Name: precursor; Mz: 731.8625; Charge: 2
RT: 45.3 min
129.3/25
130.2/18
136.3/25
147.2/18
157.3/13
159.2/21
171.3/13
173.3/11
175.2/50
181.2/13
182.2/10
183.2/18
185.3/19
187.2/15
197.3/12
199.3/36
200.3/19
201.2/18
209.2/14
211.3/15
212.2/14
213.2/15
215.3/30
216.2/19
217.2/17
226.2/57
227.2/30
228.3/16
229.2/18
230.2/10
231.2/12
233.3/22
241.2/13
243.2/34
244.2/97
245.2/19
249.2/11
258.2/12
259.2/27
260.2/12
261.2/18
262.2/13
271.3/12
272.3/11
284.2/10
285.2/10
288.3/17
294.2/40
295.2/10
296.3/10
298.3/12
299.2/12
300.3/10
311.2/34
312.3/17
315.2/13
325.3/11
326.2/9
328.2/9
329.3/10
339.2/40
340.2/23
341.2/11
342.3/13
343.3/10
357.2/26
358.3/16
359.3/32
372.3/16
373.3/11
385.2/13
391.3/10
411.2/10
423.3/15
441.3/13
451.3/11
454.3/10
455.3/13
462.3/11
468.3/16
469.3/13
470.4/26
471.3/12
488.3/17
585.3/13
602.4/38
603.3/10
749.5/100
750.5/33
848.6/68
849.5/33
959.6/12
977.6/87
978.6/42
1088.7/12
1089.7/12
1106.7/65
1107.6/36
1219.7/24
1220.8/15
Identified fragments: y1 (175.2), y2 (288.3), y3 (359.3), y4 (488.3), y5 (602.4), y6 (749.5), y7 (848.6), y8 (977.6), y9 (1106.7), y10 (1219.7), b2 (244.2), b3 (357.2), y1-H2O (157.3), y2-NH3 (271.3), y3-NH3 (342.3), y4-H2O (470.4), y8-H2O (959.6), y9-H2O (1088.7), b2-H2O (226.2), b3-H2O (339.2), b4-H2O (468.3), a3 (329.3), y5+i (603.3), y6+i (750.5), y7+i (849.5), y8+i (978.6), y9+i (1107.6), y10+i (1220.8)
ID: ENLEEVFNEAIR
Estimated probability: 99%
Modifications: none; Molecular formula: C63H99N17O23; Calculated mass: 1461.7100 Da; Protein: Ras-like GTP-binding protein RhoL isoform X1 (552419, A0A7M7L4R4); Location: 168-179; Organism: Apis mellifera; Observed mass: 1461.710 Da; Order not shown by the fragments: E1-N2

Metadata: Sample species: Apis mellifera. The study maps the cell surface proteome (surfaceome) of honey bee hemocytes to catalogue proteins that mediate immune cell interactions. Hemocytes were shaved with trypsin to release surface peptides, which were analysed by shotgun proteomics alongside transcriptomics. Conditions of this sample: material: hemocytes; extract: cell-surface tryptic shaving peptides. The peptides result from digestion with trypsin. MS/MS on Orbitrap Exploris 240, fragmentation by HCD. MS2 resolution: low (0.5 m/z tolerance).